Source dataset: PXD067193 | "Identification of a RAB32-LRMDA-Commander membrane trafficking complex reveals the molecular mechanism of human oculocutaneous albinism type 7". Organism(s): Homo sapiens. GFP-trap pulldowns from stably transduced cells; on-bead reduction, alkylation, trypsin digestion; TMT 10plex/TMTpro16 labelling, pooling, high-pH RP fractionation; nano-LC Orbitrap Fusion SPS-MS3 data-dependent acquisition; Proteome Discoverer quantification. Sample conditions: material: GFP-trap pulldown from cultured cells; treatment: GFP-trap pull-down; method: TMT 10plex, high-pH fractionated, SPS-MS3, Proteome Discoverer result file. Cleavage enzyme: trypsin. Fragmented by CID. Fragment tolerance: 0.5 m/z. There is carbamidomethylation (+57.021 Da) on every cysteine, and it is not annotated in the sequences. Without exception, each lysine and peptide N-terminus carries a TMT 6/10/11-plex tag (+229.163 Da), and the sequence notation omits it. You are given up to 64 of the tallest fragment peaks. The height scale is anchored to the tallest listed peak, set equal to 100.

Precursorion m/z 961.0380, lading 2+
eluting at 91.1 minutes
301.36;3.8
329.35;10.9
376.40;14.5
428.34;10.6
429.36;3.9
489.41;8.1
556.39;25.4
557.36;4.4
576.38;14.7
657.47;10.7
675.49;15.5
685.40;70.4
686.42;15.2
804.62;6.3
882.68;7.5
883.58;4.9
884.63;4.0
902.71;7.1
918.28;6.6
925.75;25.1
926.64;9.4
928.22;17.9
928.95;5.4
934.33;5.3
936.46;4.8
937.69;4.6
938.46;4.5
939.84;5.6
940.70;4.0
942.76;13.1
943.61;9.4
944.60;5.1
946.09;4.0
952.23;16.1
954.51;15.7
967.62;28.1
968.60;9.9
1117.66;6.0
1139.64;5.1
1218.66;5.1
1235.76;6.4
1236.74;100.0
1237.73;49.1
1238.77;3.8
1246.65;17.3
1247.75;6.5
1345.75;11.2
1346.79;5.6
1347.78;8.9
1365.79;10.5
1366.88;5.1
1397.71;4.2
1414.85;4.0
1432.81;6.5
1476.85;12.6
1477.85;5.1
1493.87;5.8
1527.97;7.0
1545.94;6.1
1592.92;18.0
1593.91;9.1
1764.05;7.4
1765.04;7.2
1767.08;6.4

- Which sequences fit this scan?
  {"VVQEPGDYEVSIK": "confident"}

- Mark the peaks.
  301.36 = a1, 329.35 = b1, 376.40 = y1, 428.34 = b2, 429.36 = b2 iso1, 489.41 = y2, 556.39 = b3, 557.36 = b3 iso1, 576.38 = y3, 657.47 = a4 or y4-18, 675.49 = y4, 685.40 = b4, 686.42 = b4 iso1, 804.62 = y5, 936.46 = b7-18, 952.23 = parent-18^2+, 954.51 = b7, 967.62 = y6, 968.60 = y6 iso1, 1117.66 = b8, 1139.64 = y8, 1236.74 = y9, 1237.73 = y9 iso1, 1246.65 = b9, 1247.75 = b9 iso1, 1345.75 = b10, 1346.79 = b10 iso1, 1347.78 = y10-18, 1365.79 = y10, 1366.88 = y10 iso1, 1414.85 = b11-18, 1432.81 = b11, 1476.85 = y11-17, 1477.85 = y11-17 iso1, 1493.87 = y11, 1527.97 = b12-18, 1545.94 = b12, 1592.92 = y12, 1593.91 = y12 iso1

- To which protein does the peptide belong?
  Filamin-C (FLNC, Q14315), residues 2374 to 2386.